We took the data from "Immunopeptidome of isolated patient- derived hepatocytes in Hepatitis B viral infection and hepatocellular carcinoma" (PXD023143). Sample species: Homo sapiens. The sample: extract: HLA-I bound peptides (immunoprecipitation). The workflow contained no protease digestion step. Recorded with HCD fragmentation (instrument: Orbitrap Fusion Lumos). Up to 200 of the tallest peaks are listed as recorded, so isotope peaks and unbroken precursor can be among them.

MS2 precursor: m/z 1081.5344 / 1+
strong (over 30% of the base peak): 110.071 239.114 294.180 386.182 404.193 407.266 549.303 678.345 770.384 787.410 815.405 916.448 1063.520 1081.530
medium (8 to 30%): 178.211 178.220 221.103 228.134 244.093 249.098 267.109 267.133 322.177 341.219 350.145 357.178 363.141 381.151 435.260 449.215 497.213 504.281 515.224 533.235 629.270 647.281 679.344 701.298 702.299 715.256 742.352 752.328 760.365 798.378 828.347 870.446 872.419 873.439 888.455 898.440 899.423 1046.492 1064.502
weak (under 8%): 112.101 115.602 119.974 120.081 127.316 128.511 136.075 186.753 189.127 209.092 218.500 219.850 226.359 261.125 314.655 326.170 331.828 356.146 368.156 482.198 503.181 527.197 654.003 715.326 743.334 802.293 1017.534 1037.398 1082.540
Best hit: (pyro)-QPILNEHTF
Probability: 0.99
Runners-up: nothing close
PTMs: cyclisation to pyroglutamate on the N-terminus; Monoisotopic mass: 1080.5240 Da; Error: +2.9 ppm; Bond coverage: 7 of 8; Precursor neutral mass: 1080.527 Da; Order not shown by the fragments: Q1-P2
Marked peaks:
267.133: y(2)
404.193: y(3)
533.235: y(4)
647.281: y(5)
760.365: y(6)
873.439: y(7)
209.092: b(2)
322.177: b(3)
435.260: b(4)
549.303: b(5)
678.345: b(6)
815.405: b(7)
916.448: b(8)
386.182: y(3)-H2O
515.224: y(4)-H2O
629.270: y(5)-H2O
742.352: y(6)-H2O
743.334: y(6)-NH3
798.378: b(7)-NH3
898.440: b(8)-H2O
899.423: b(8)-NH3
294.180: a(3)
407.266: a(4)
787.410: a(7)
888.455: a(8)
1063.520: parent-H2O
1064.502: parent-NH3
1081.530: parent
221.103: internal HT-H2O
228.134: internal LN
239.114: internal HT
244.093: internal NE
249.098: internal EH-H2O
267.109: internal EH
341.219: internal ILN
350.145: internal EHT-H2O
357.178: internal LNE
363.141: internal NEH-H2O
368.156: internal EHT
381.151: internal NEH
482.198: internal NEHT
110.071: imm H
120.081: imm F
679.344: b(6) isotope
1082.540: parent isotope